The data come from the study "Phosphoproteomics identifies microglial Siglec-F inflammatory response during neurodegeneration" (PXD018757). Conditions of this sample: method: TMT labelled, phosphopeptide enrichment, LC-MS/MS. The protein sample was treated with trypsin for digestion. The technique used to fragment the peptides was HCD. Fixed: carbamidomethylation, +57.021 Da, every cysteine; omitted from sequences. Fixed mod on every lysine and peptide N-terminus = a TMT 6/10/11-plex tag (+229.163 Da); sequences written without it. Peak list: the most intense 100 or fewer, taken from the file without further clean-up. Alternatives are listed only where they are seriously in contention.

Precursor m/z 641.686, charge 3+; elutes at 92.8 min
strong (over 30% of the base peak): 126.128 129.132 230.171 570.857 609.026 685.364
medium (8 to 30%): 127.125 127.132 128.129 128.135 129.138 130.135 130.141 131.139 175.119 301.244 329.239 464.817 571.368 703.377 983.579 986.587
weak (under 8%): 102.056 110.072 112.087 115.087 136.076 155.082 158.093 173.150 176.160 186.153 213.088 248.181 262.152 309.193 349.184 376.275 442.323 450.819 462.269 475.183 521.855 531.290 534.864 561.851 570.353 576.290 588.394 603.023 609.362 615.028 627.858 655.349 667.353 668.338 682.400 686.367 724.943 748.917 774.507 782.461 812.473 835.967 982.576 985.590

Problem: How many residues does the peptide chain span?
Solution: 13 residues in total.

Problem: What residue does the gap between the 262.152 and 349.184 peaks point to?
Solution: The two peaks differ by 87.032; this matches serine (S), residue mass 87.032.

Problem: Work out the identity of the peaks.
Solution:
175.119 y1 +R
262.152 y2 +S
349.184 y3 +S
462.269 y4 +L
329.239 b1 +V
442.323 b2 +L
571.368 b3 +E
464.817 b4++ +K
570.857 b6++ +PD
158.093 y1-NH3
531.290 y5-H3PO4
685.364 y7-H3PO4
627.858 y10-H3PO4++
748.917 y12-H3PO4++
561.851 b6-H2O++
682.400 b9-H3PO4++
782.461 b11-H3PO4++
301.244 a1
609.026 parent-H3PO4+++
155.082 PG internal
213.088 PD internal
102.056 immonium E
112.087 immonium R-NH3
230.171 tag ion
126.128 reporter ion
127.125 reporter ion
127.132 reporter ion
128.129 reporter ion
128.135 reporter ion
129.132 reporter ion
129.138 reporter ion
130.135 reporter ion
130.141 reporter ion
131.139 reporter ion
609.362 parent-H3PO4+++ M+1
686.367 y7-H3PO4 M+1

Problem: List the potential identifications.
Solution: VLEKPDPGS(+79.97)LSSR
Confidence: 0.99

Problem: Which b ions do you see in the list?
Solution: b1, b2, b3, b4 and b6.